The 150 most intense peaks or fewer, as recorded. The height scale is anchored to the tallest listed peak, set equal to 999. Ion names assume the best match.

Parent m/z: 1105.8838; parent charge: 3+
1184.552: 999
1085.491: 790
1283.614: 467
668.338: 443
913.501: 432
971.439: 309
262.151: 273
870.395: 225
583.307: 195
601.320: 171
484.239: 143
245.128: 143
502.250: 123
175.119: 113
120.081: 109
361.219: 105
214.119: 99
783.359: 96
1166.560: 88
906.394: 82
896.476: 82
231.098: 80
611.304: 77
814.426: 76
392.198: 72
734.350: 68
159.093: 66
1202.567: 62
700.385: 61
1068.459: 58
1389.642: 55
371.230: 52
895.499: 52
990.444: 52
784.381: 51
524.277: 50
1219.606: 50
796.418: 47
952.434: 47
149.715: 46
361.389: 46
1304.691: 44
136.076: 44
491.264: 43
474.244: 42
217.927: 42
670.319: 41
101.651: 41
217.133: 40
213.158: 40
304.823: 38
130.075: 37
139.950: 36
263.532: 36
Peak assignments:
- 175.12: y1 +R
- 262.15: y2 +S
- 361.22: y3 +V
- 524.28: y4 +Y
- 611.30: y5 +S
- 668.34: y6 +G
- 783.36: y7 +D
- 870.40: y8 +S
- 971.44: y9 +T
- 1085.49: y10 +N
- 1184.55: y11 +V
- 1283.61: y12 +V
- 231.10: b2 +TE
- 502.25: b5 +TGL
- 601.32: b6 +V
- 700.39: b7 +V
- 814.43: b8 +N
- 913.50: b9 +V
- 1304.69: b12 +PFF
- 245.13: y2-NH3
- 1068.46: y10-NH3
- 1166.56: y11-H2O
- 484.24: b5-H2O
- 583.31: b6-H2O
- 796.42: b8-H2O
- 895.50: b9-H2O
- 896.48: b9-NH3
- 213.16: int(LV)
- 214.12: int(VN)
- 371.23: int(TGLV)
- 392.20: int(PFF)
- 491.26: int(VPFF)
- 734.35: int(PFFVNE)
- 120.08: imm. F
- 136.08: imm. Y
Interpretation: TETGLVVNVPFFVNEGDTLVVNTSDGSYVSR
P(correct): 0.99
Modifications: none
Calculated mass: 3314.6307 Da
Precursor mass error: -0.3 ppm
Cleavages seen: 19 of 30
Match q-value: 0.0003
Residues the ladder does not order: T1-E2, T3-L5, P10-F12, V13-L19

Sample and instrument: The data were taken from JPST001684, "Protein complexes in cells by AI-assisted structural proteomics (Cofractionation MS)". The biological source of the sample is Bacillus subtilis subsp. subtilis str. 168. Experimental condition: strain: 168. Peptides were generated by digestion with trypsin. Mass spectrometer: Q Exactive.